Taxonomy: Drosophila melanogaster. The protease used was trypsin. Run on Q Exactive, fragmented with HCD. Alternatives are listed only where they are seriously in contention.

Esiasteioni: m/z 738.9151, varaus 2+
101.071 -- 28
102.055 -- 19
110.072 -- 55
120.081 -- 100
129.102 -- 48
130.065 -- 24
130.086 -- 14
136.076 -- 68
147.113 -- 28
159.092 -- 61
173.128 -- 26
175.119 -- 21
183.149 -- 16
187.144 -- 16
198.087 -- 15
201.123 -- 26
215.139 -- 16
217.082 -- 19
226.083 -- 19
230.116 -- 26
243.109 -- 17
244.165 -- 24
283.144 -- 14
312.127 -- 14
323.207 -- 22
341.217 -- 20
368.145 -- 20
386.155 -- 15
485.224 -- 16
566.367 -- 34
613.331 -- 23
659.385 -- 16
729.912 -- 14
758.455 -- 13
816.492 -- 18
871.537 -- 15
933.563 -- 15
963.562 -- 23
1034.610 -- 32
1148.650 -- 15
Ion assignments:
147.113: y1 +K
933.563: y9
1034.610: y10 +T
243.109: b2 +QN
129.102: y1-H2O
130.086: y1-NH3
226.083: b2-NH3
312.127: b3-H2O
101.071: a1
729.912: prec-H2O^2+
Call: QNSITATVTSILTK
Confidence: probable, 90%
PTMs: none
Calculated monoisotopic mass: 1475.8195 Da
Cleavages seen: 4 of 13
Observed mass: 1475.816 Da